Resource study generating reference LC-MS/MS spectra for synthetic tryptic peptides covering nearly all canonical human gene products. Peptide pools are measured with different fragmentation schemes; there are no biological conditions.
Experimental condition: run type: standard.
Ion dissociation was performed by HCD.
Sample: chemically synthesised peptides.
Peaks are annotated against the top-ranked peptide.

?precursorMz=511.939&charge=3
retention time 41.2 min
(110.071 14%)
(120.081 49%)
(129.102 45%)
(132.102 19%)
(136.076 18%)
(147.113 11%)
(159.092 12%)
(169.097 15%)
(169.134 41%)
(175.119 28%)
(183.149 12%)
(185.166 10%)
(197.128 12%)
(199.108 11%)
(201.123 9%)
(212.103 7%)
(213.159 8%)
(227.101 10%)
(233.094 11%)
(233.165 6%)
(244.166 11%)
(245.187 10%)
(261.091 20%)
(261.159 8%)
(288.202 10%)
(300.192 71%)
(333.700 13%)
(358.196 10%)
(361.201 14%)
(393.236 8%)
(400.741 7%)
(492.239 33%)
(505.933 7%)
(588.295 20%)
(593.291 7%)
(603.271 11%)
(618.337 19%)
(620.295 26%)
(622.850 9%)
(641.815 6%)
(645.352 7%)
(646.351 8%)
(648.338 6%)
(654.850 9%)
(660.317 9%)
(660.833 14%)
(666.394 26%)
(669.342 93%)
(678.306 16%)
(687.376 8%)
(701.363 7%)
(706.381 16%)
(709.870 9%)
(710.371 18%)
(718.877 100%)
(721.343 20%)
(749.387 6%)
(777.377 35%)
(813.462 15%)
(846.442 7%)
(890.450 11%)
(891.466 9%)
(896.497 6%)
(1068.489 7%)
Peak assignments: 175.119 is y1; 361.201 is y2; 492.239 is y3; 620.295 is y4; 721.343 is y5; 1068.489 is y8; 669.342 is y10 2+; 718.877 is y11 2+; 197.128 is b2; 666.394 is b6; 333.700 is b6 2+; 813.462 is b7; 603.271 is y4-NH3; 660.833 is y10-NH3 2+; 709.870 is y11-H2O 2+; 710.371 is y11-NH3 2+; 896.497 is b8-H2O; 169.134 is a2; 505.933 is p-H2O 3+; 185.166 is int(VL-CO); 213.159 is int(VL); 120.081 is immonium F; 159.092 is immonium W
Proposed peptides:
  PVLRAEFTQMWR [99%]
Chemical formula: C70H108N20O17S
Calculated monoisotopic mass: 1532.7922 Da
Intensity explained: 51%
Bond coverage: 9 of 11